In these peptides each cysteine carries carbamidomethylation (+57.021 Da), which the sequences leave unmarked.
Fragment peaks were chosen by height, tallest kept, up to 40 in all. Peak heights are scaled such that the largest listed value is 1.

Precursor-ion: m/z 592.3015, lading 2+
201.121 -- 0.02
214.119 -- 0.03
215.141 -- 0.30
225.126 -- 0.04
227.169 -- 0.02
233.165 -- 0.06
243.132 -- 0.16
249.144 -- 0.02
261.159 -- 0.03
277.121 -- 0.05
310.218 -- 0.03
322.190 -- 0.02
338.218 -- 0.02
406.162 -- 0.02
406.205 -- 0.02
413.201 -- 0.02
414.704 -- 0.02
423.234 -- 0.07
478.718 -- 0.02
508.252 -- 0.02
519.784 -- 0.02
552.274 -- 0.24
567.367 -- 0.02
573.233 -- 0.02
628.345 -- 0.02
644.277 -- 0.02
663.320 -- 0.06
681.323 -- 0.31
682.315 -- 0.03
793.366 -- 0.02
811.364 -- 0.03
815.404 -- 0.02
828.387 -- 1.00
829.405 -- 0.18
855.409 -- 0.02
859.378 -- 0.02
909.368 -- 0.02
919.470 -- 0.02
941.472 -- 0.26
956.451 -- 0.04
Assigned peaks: 322.190 (y2) | 423.234 (y3) | 552.274 (y4) | 681.323 (y5) | 828.387 (y6) | 414.704 (y6²⁺) | 941.472 (y7) | 243.132 (b2) | 406.205 (y3-NH3) | 663.320 (y5-H2O) | 811.364 (y6-NH3) | 225.126 (b2-H2O) | 215.141 (a2) | 233.165 (int IF-CO) | 261.159 (int IF) | 406.162 (int FEE)
Likeliest peptide: ELIFEETFR
Confidence: very strong
Mods: none; Precursor mass error: -3.1 ppm; Share of listed intensity explained: 78%; Cleavages seen: 6 of 8; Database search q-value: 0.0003; Taxon: Oncorhynchus mykiss; Observed mass: 1182.588 Da; Residues whose order the peaks leave open: E1-L2, F8-R9

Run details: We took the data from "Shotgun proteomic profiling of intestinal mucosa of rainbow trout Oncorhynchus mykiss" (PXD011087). The sample under study is from Oncorhynchus mykiss. Sample details: material: posterior intestinal mucosa; treatment: Yersinia ruckeri biotype 2 (A7959-11) bath exposure; time: 3 days post exposure; extract: FASP tryptic digest. Protease: trypsin. What were the spectra measured on? TripleTOF 5600.